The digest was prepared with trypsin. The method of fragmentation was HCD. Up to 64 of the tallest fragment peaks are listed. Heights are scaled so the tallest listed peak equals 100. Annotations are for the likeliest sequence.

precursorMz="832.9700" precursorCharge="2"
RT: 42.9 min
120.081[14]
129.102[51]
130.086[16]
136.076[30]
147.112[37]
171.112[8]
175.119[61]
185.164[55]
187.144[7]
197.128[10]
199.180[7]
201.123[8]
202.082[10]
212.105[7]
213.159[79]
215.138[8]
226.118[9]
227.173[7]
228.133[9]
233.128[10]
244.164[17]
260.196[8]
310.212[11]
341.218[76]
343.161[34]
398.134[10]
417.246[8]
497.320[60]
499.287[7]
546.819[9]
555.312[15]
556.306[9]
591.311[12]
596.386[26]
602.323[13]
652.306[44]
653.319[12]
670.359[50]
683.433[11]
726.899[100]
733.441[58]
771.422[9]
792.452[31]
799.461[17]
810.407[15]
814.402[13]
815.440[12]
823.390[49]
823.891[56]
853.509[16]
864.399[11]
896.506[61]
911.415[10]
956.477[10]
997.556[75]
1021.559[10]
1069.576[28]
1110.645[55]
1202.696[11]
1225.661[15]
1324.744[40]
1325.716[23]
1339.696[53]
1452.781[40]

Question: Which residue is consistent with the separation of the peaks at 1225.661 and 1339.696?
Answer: Measured gap 114.035 versus residue mass 114.043: a match to asparagine (N).

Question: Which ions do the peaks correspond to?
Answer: y1 +K 147.11, y2 +P 244.16, y3 +P 341.22, y4 +R 497.32, y5 +V 596.39, y6 +H 733.44, y7 +Y 896.51, y8 +T 997.56, y8++ 499.29, y9 +L 1110.65, y10 +D 1225.66, y11 +N 1339.70, y11++ 670.36, y12 +I 1452.78, y12++ 726.90, b2 +LV 213.16, b5 +IND 555.31, b9 1069.58, b11 +VR 1324.74, y1-H2O 129.10, y1-NH3 130.09, y9-H2O++ 546.82, a2 185.16, int. LT-CO 187.14, int. LT-H2O 197.13, int. LT 215.14, int. IN 228.13, int. IND 343.16, Y immonium 136.08

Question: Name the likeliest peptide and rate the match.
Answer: LVINDLTYHVRPPK
Estimated probability: 90%

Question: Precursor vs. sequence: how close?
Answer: The calculated m/z equals 832.9778; accordingly, the error equals -9.3 ppm.